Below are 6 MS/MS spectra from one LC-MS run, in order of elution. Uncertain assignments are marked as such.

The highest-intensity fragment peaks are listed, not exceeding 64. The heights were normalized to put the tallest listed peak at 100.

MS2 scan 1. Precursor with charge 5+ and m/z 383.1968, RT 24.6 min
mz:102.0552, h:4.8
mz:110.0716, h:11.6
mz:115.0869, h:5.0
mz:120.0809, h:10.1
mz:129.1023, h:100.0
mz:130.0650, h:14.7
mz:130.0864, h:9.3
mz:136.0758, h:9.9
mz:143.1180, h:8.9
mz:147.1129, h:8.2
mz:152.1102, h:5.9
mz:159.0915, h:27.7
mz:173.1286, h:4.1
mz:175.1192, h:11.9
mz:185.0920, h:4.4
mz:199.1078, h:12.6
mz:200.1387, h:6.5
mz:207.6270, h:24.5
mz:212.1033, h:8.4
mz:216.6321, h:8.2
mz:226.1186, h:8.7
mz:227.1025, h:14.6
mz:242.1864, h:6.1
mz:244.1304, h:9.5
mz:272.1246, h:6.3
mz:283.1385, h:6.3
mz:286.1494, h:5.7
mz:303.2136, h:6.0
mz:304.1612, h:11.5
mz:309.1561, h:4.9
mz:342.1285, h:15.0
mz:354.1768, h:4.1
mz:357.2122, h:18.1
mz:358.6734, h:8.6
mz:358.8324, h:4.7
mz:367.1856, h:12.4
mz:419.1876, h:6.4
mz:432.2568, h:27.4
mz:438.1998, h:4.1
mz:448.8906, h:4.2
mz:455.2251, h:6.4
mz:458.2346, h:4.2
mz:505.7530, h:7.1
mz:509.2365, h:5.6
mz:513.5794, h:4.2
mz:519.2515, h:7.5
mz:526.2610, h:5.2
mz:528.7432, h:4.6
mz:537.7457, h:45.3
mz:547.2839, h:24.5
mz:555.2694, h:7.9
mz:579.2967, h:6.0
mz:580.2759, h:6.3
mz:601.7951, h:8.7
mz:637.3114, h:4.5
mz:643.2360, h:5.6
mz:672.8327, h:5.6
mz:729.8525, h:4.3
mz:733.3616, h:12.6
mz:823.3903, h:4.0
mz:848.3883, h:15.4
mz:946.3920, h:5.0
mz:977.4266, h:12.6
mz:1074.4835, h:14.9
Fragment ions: -
Plausible peptides: unidentified
Precursor neutral mass: 1910.948 Da

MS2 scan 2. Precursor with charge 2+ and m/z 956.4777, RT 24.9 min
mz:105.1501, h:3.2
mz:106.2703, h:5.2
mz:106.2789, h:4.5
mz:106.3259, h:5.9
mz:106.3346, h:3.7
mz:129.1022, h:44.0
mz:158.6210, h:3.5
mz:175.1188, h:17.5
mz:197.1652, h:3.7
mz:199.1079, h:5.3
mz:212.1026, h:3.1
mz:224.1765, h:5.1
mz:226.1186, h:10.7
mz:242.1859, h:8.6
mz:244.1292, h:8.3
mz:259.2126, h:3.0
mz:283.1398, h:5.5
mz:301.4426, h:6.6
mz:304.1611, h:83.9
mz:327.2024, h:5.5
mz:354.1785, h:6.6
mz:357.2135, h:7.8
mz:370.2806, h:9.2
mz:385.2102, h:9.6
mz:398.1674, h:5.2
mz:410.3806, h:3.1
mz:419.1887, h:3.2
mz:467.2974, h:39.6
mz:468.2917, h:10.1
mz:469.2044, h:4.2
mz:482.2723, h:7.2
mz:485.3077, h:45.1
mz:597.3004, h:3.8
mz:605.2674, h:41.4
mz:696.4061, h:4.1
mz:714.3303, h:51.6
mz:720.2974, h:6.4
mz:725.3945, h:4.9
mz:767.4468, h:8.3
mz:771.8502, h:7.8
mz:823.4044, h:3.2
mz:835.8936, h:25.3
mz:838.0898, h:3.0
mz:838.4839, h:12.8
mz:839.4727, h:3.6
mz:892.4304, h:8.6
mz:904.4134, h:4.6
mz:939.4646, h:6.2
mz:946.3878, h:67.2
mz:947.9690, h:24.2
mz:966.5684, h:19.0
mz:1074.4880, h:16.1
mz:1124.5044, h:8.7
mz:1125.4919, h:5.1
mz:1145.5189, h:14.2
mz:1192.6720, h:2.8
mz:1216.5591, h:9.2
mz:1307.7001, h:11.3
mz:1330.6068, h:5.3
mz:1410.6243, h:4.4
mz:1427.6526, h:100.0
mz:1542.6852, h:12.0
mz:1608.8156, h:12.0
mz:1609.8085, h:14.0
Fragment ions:
175.1188  y1
212.1026  internal-PN
224.1765  b2-H2O
242.1859  b2
244.1292  internal-KD
283.1398  internal-PNA
304.1611  y2
354.1785  internal-PNAA
357.2135  internal-IKD
370.2806  b3
398.1674  internal-DPNA
419.1887  y3
467.2974  b4-H2O
482.2723  internal-PNAAK
485.3077  b4
605.2674  y4
696.4061  b6
714.3303  y12++
720.2974  y5
767.4468  b7
771.8502  y13++
835.8936  y14++
838.4839  b8
892.4304  y15++
946.3878  y7
947.9690  precursor-NH3++
966.5684  b9
1074.4880  y8
1145.5189  y9
1192.6720  b11
1216.5591  y10
1307.7001  b12
1330.6068  y11
1410.6243  y12-NH3
1427.6526  y12
1542.6852  y13
1608.8156  b14
1609.8085  b14 iso1
Plausible peptides:
1. KIKDPNAAKPEDWDER | 0.99
Cleavages seen: 14 of 15; Precursor neutral mass: 1910.941 Da

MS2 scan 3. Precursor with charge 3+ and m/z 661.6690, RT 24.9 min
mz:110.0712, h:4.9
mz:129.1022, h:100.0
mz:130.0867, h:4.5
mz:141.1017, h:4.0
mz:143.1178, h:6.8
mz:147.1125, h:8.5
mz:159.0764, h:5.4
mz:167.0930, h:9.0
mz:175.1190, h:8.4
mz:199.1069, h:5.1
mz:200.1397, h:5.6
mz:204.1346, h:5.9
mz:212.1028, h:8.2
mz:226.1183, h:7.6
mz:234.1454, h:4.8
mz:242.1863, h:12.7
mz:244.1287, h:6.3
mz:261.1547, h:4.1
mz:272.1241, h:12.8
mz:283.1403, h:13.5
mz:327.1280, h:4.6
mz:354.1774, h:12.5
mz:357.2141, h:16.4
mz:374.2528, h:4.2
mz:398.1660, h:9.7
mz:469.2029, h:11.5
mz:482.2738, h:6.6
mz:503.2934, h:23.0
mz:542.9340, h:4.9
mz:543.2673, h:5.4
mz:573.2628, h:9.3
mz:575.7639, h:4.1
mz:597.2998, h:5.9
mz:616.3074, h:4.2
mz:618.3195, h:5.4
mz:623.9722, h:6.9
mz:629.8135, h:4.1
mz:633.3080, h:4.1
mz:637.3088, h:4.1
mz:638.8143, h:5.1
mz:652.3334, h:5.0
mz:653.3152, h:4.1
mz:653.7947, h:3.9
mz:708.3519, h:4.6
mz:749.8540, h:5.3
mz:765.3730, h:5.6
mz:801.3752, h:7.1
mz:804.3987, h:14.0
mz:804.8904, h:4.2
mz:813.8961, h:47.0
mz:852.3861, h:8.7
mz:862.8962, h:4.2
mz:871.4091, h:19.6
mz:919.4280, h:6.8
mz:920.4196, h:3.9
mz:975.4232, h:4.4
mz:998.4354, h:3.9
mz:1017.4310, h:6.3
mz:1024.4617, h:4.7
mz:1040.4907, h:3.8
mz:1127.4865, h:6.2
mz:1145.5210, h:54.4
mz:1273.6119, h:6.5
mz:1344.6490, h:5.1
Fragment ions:
129.1022  y1-H2O
130.0867  y1-NH3
147.1125  y1
200.1397  y2-H2O
212.1028  internal-PN
242.1863  b2
244.1287  internal-KD
283.1403  internal-PNA
327.1280  internal-DPN
354.1774  internal-PNAA
357.2141  b3
374.2528  y3
398.1660  internal-DPNA
482.2738  internal-PNAAK
503.2934  y4
542.9340  y14+++
543.2673  y14+++ iso1
573.2628  y9++
618.3195  y5
623.9722  y16+++
637.3088  y10++
708.3519  y12++
765.3730  y13++
804.3987  y6
804.8904  y14-H2O++
813.8961  y14++
862.8962  y15-NH3++
871.4091  y15++
919.4280  y7
1145.5210  y9
1273.6119  y10
1344.6490  y11
Plausible peptides:
1. IKDPNAAKPEDWDERAK | 0.99
Cleavages seen: 14 of 16; Precursor neutral mass: 1981.985 Da

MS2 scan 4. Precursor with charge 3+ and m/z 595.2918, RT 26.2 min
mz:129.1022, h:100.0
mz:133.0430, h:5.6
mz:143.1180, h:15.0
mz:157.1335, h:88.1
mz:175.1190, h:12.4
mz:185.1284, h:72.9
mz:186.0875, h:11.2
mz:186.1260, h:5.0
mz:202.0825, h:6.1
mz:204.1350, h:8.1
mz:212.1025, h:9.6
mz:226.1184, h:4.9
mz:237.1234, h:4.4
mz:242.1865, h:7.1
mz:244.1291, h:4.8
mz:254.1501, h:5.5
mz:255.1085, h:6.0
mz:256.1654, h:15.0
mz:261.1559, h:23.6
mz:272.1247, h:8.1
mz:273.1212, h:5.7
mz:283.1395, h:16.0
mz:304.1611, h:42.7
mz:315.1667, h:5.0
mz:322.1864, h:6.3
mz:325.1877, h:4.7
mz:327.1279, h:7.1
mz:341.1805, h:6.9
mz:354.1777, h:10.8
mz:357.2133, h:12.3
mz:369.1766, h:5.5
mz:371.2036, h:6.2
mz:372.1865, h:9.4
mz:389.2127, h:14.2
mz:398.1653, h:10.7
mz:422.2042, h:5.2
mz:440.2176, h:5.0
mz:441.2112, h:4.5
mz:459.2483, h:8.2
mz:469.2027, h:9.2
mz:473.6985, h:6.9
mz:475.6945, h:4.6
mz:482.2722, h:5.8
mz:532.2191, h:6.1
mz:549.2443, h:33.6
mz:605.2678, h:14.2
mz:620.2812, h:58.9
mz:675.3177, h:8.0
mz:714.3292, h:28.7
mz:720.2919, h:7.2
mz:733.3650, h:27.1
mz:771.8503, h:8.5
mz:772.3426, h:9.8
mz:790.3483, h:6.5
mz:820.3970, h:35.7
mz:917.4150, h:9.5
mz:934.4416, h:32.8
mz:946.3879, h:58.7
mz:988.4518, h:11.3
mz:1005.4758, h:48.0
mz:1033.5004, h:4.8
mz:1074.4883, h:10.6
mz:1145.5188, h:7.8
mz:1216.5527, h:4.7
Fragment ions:
175.1190  y1
242.1865  b2
283.1395  internal-PNA
304.1611  y2
327.1279  internal-DPN
341.1805  internal-KDP
354.1777  internal-PNAA
357.2133  b3
398.1653  internal-DPNA
473.6985  y7++
482.2722  internal-PNAAK
605.2678  y4
714.3292  y12++
720.2919  y5
771.8503  y13++
946.3879  y7
1074.4883  y8
1145.5188  y9
1216.5527  y10
Plausible peptides:
1. IKDPNAAKPEDWDER | 0.99
Cleavages seen: 10 of 14; Precursor neutral mass: 1782.854 Da

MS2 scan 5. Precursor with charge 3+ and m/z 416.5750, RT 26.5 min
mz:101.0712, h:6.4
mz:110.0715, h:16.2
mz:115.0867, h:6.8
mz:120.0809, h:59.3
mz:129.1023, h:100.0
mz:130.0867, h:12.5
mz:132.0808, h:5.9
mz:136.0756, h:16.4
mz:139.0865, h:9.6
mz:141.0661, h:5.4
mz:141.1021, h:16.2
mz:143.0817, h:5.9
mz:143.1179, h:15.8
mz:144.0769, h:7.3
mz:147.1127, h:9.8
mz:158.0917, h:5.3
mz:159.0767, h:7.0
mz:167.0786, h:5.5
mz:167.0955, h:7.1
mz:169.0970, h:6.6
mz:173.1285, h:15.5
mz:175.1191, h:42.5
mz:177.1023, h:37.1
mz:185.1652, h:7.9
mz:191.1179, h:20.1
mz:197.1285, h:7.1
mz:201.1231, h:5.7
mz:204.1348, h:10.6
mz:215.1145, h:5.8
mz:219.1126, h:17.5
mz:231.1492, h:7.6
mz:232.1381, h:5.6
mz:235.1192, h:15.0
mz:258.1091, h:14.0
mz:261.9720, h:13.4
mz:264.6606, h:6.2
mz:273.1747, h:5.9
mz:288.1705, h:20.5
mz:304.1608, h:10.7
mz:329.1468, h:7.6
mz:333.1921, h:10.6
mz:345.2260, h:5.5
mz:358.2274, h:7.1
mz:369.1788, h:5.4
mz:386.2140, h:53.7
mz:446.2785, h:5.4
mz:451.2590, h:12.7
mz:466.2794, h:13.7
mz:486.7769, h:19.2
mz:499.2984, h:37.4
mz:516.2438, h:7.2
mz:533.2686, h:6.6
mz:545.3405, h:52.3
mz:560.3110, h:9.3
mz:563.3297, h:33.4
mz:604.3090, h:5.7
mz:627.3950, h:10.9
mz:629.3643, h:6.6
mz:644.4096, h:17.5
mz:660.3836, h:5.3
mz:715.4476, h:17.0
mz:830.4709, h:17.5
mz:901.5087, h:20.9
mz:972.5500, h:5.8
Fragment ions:
120.0809  imm F
158.0917  y1-NH3
175.1191  y1
258.1091  internal-AAD
264.6606  y4-NH3++
273.1747  y4++
304.1608  y2
329.1468  internal-AADA
358.2274  y6++
451.2590  y8++
486.7769  y9++
516.2438  b5-NH3
533.2686  b5
545.3405  y4
560.3110  y10++
604.3090  b6
644.4096  y5
715.4476  y6
830.4709  y7
901.5087  y8
972.5500  y9
Plausible peptides:
1. KFAADAVKLER | 0.99
Cleavages seen: 9 of 10; Protein's organism: Equus caballus; Precursor neutral mass: 1246.703 Da

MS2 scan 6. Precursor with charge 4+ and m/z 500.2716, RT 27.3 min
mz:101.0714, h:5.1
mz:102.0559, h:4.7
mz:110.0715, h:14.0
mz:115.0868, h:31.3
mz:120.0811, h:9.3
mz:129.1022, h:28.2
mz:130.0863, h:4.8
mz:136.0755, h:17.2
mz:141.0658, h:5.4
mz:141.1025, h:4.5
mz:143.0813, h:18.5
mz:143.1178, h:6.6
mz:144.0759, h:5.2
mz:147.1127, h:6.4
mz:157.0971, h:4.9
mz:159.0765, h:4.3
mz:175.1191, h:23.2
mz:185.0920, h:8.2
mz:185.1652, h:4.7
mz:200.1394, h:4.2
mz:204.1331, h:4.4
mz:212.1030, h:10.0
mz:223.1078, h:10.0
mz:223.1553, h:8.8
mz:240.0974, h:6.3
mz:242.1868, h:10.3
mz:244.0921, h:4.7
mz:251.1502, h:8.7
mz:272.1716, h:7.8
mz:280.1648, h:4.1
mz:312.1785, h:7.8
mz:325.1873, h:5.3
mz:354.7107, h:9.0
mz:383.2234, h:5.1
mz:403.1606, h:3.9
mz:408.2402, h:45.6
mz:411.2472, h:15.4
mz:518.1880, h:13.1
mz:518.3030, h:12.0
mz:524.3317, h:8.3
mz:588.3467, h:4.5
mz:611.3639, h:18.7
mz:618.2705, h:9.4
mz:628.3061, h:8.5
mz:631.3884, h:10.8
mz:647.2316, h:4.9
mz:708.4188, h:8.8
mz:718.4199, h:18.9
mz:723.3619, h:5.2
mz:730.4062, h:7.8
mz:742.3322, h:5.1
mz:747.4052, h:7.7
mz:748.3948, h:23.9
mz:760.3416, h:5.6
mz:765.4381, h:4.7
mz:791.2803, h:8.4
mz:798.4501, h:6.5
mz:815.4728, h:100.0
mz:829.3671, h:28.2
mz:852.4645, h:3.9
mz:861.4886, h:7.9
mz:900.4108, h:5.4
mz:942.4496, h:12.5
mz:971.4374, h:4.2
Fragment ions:
102.0559  imm E
115.0868  a2
141.0658  internal-AS-H2O
143.0813  b2
157.0971  internal-PS-CO
159.0765  internal-AS
175.1191  y1
185.0920  internal-PS
212.1030  b3-H2O
325.1873  internal-PNL
408.2402  y7++
518.3030  y4
631.3884  y5
718.4199  y6
742.3322  b8-H2O
760.3416  b8
798.4501  y7-NH3
815.4728  y7
971.4374  b10
Plausible peptides:
1. AASGTKEDPNLVPSITNKR | 0.90
Cleavages seen: 8 of 18; Protein's organism: Equus caballus; Precursor neutral mass: 1997.057 Da

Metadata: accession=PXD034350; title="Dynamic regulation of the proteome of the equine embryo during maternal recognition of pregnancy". Biological source: Equus caballus. Sample conditions: material: embryo (conceptus). For digestion, trypsin was used. MS instrument: Q Exactive HF | fragmentation: HCD.